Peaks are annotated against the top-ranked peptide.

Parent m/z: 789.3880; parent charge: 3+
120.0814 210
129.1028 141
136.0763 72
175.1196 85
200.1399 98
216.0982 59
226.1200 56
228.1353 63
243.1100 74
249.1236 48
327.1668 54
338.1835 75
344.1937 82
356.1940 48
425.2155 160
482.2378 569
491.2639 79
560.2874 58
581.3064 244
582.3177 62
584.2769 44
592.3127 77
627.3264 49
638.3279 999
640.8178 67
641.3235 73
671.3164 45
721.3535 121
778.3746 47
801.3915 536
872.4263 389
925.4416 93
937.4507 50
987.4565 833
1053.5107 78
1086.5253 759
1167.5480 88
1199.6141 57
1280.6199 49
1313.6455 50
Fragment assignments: y1 (175.1196); y2 (338.1835); y3 (425.2155); y4 (482.2378); y5 (581.3064); y6 (638.3279); y7 (801.3915); y8 (872.4263); y9 (987.4565); y10 (1086.5253); y11 (1199.6141); y12 (1313.6455); b2 (216.0982); b3 (344.1937); b4 (491.2639); b5 (592.3127); b6 (721.3535); b7 (778.3746); b8 (925.4416); b9 (1053.5107); b10 (1167.5480); b10++ (584.2769); b11 (1280.6199); b11++ (640.8178); b3-NH3 (327.1668); internal-NI-CO (200.1399); internal-NI (228.1353); internal-QN (243.1100); internal-FT (249.1236); internal-QNI (356.1940); F immonium (120.0814); Y immonium (136.0763); b11++ isotope (641.3235)
Proposed peptide: TNKFTEGFQNIVDAYGVGSYR (confidence 99%)
Modifications: none | Monoisotopic mass: 2365.1339 Da | Error: +3.5 ppm | Explained intensity: 93% | Cleavages seen: 19 of 20 | Measured neutral mass: 2365.142 Da | Order not fixed by the main ion series: T1-N2

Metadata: The analysed material came from Homo sapiens. Digested with trypsin. The method of fragmentation was HCD.